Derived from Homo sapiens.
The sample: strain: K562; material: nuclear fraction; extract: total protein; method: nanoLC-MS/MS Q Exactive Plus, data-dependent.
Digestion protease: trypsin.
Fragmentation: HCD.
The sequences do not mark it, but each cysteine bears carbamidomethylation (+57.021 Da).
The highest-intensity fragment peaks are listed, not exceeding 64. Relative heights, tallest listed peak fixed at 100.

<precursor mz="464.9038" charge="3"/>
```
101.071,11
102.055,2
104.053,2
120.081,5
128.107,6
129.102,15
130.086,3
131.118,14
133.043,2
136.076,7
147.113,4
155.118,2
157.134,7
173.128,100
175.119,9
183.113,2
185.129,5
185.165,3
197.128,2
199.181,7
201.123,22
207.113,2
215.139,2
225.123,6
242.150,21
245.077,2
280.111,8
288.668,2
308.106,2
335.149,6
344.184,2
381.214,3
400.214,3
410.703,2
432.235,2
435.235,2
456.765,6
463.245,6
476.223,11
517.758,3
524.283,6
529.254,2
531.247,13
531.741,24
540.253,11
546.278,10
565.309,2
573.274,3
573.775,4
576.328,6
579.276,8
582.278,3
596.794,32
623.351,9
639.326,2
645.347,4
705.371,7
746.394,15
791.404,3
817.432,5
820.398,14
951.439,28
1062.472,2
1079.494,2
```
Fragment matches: 101.071 is Imm-Q; 102.055 is Imm-E; 104.053 is Imm-M; 133.043 is Imm-C(cam); 173.128 is a2; 175.119 is y1; 183.113 is b2-H2O; 201.123 is b2; 242.150 is int. LQ; 245.077 is int. DE; 288.668 is y4++; 335.149 is y2; 344.184 is y5-H2O++; 410.703 is y6++; 463.245 is y3; 476.223 is y7++; 531.247 is y8-H2O++; 531.741 is y8-NH3++; 540.253 is y8++; 576.328 is y4; 596.794 is y9++; 705.371 is y5; 820.398 is y6; 951.439 is y7; 1062.472 is y8-NH3; 1079.494 is y8
Top candidate: TVLQMDELKCR
ID confidence: near certain
Calculated monoisotopic mass: 1391.6901 Da
Explained intensity: 64%
From protein: Exosome RNA helicase MTR4 (MTREX, P42285)
Location: 844-854
Species: Homo sapiens
Precursor neutral mass: 1391.690 Da